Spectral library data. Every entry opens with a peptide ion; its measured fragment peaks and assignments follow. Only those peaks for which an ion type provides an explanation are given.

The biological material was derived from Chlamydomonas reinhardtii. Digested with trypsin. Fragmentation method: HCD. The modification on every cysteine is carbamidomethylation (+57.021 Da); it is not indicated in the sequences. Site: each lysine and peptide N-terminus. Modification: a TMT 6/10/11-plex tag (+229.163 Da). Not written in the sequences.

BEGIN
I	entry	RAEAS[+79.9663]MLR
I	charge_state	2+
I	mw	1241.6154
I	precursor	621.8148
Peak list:
112.087,3 <imm. R-NH3>;
157.108,1 <y1-H2O+>;
158.092,2 <y1-NH3+>;
175.118,17 <y1+>;
230.169,4 <cleaved tag>;
271.175,1 <y2-NH3+>;
363.707,2 <b5-H3PO4++>;
386.269,4 <b1+>;
419.243,1 <y3+>;
429.226,3 <b6-H3PO4++>;
485.768,1 <b7-H3PO4++>;
558.354,1 <a3+>;
559.300,4 <y5-H3PO4+>;
569.323,1 <b3-NH3+>;
572.824,100 <precursor-H3PO4++>;
586.349,3 <b3+>;
688.342,1 <y6-H3PO4+>;
726.406,2 <b5-H3PO4+>;
759.378,6 <y7-H3PO4+>;
857.445,3 <b6-H3PO4+>;
970.532,3 <b7-H3PO4+>
END
ID confidence: 99%

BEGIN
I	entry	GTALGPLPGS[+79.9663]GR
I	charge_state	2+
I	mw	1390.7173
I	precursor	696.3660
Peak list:
112.087,3 <imm. R-NH3>;
158.092,3 <y1-NH3+>;
175.118,8 <y1+>;
230.169,14 <cleaved tag>;
232.139,6 <y2+>;
287.190,4 <b1+>;
360.242,3 <a2+>;
388.237,7 <b2+>;
431.280,4 <a3+>;
455.234,11 <y5-H3PO4+>;
459.274,13 <b3+>;
544.364,4 <a4+>;
572.358,12 <b4+>;
629.379,21 <b5+>;
647.374,100 <precursor-H3PO4++>;
665.370,5 <y7-H3PO4+>;
722.391,10 <y8-H3PO4+>;
726.432,4 <b6+>;
811.520,15 <a7+>;
835.474,4 <y9-H3PO4+>;
839.515,16 <b7+>;
906.512,4 <y10-H3PO4+>;
1007.555,2 <y11-H3PO4+>;
1062.606,1 <b10-H3PO4+>
END
ID confidence: 99%

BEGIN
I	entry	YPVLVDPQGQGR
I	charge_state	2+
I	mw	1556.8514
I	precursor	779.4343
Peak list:
112.086,6 <imm. R-NH3>;
136.075,2 <imm. Y>;
158.092,8 <y1-NH3+>;
169.132,3 <internal PV-CO>;
175.118,15 <y1+>;
197.127,8 <internal PV>;
213.085,1 <internal DP>;
215.114,2 <y2-NH3+>;
226.117,3 <internal PQ>;
230.169,69 <cleaved tag>;
232.139,2 <y2+>;
283.138,2 <internal PQG>;
310.212,2 <internal PVL>;
365.236,21 <a1+>;
393.231,30 <b1+>;
411.196,1 <internal PQGQ>;
490.285,3 <b2+>;
561.358,2 <a3+>;
589.352,6 <b3+>;
625.303,7 <y6-NH3+>;
642.328,100 <y6+>;
702.436,9 <b4+>;
916.532,18 <b6+>;
969.503,2 <y9+>;
1165.627,12 <y11+>
END
ID confidence: 99%

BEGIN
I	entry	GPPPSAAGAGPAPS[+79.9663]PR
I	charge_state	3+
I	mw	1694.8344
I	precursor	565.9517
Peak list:
112.086,13 <imm. R-NH3>;
158.092,14 <y1-NH3+>;
175.118,67 <y1+>;
226.117,7 <internal AGP>;
230.169,100 <cleaved tag>;
255.144,7 <y2-NH3+>;
272.170,59 <y2+>;
287.133,12 <internal SAAG>;
287.190,21 <b1+>;
384.242,32 <b2+>;
438.243,53 <y4-H3PO4+>;
481.295,4 <b3+>;
509.280,8 <y5-H3PO4+>;
536.219,8 <y4+>;
606.332,39 <y6-H3PO4+>;
607.257,5 <y5+>;
647.371,69 <b5-H2O+>;
663.353,25 <y7-H3PO4+>;
665.378,28 <b5+>;
708.420,10 <a6+>;
734.389,8 <y8-H3PO4+>;
736.416,21 <b6+>;
791.410,15 <y9-H3PO4+>;
807.451,6 <b7+>;
862.447,6 <y10-H3PO4+>;
864.474,7 <b8+>;
917.496,7 <b9-H2O+>
END
ID confidence: 99%

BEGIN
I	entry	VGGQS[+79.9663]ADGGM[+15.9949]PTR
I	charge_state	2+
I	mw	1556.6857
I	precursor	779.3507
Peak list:
112.087,5 <imm. R-NH3>;
158.092,5 <y1-NH3+>;
175.118,21 <y1+>;
230.169,66 <cleaved tag>;
259.139,8 <y2-NH3+>;
301.242,36 <a1+>;
329.237,31 <b1+>;
356.191,28 <y3-NH3+>;
373.218,19 <y3+>;
386.258,12 <b2+>;
443.280,10 <b3+>;
456.254,3 <y4-CH4SO+>;
513.276,4 <y5-CH4SO+>;
543.343,7 <a4+>;
570.297,100 <y6-CH4SO+>;
571.338,12 <b4+>;
616.283,4 <y6-H2O+>;
634.295,13 <y6+>;
640.359,18 <b5-H3PO4+>;
685.321,5 <y7-CH4SO+>;
711.397,5 <b6-H3PO4+>;
730.358,26 <precursor-H3PO4++>;
747.349,8 <precursor-CH4SO++>;
756.361,12 <y8-CH4SO+>;
826.423,45 <b7-H3PO4+>;
883.443,3 <b8-H3PO4+>;
940.463,15 <b9-H3PO4+>;
1087.498,3 <b10-H3PO4+>
END
ID confidence: 99%

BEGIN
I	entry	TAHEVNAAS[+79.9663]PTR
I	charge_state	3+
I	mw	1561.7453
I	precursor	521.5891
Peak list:
110.071,83 <imm. H>;
112.087,3 <imm. R-NH3>;
158.092,8 <y1-NH3+>;
175.118,24 <y1+>;
186.087,3 <internal NA>;
199.107,2 <internal PT>;
214.118,2 <internal VN>;
221.623,2 <y4-H3PO4++>;
230.169,8 <cleaved tag>;
259.140,2 <y2-NH3+>;
270.160,97 <b3++>;
276.166,2 <y2+>;
285.155,2 <internal VNA>;
303.223,2 <a1+>;
331.217,14 <b1+>;
334.681,80 <b4++>;
355.208,3 <y3-H2O+>;
356.191,7 <y3-NH3+>;
373.218,34 <y3+>;
374.259,12 <a2+>;
384.215,11 <b5++>;
384.243,5 <b2-H2O+>;
402.254,100 <b2+>;
432.229,4 <b6-H2O++>;
432.724,4 <b6-NH3++>;
441.236,15 <b6++>;
467.750,2 <b7-H2O++>;
476.754,5 <b7++>;
511.317,18 <a3+>;
513.276,31 <y5-H3PO4+>;
539.312,57 <b3+>;
584.313,21 <y6-H3PO4+>;
640.361,6 <a4+>;
668.354,20 <b4+>;
698.356,57 <y7-H3PO4+>;
767.422,2 <b5+>;
796.332,2 <y7+>;
797.424,19 <y8-H3PO4+>;
881.462,2 <b6+>;
926.465,6 <y9-H3PO4+>
END
ID confidence: 99%